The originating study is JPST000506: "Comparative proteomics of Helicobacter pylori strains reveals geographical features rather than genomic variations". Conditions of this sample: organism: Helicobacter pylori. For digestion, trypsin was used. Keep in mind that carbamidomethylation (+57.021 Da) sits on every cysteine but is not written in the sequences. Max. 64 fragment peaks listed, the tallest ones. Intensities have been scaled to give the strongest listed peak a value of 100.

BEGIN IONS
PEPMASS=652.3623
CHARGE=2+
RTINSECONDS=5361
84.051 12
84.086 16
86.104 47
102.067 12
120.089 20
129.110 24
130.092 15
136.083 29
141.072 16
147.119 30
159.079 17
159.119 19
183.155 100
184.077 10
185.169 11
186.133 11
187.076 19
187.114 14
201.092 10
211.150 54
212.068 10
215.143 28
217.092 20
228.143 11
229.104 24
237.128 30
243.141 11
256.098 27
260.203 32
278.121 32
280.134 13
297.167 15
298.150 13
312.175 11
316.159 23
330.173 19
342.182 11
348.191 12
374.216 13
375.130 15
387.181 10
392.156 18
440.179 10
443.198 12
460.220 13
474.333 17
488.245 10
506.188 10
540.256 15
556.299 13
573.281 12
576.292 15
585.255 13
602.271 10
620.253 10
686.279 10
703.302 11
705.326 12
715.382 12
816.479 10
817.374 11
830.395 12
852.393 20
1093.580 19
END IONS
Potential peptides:
1) PLYNNLDTIIK, probability 99%
Molecular formula: C60H98N14O18; Monoisotopic mass: 1302.7184 Da; Share of listed intensity explained: 28%; Bonds covered: 7 of 10; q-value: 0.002; Precursor neutral mass: 1302.710 Da
Peak assignments: 183.155 is a2 | 211.150 is b2 | 260.203 is y2 | 342.182 is internal NNL | 374.216 is b3 | 392.156 is internal YNN | 474.333 is y4 | 488.245 is b4 | 585.255 is b5-NH3 | 602.271 is b5 | 715.382 is b6 | 816.479 is y7 | 830.395 is b7 | 1093.580 is y9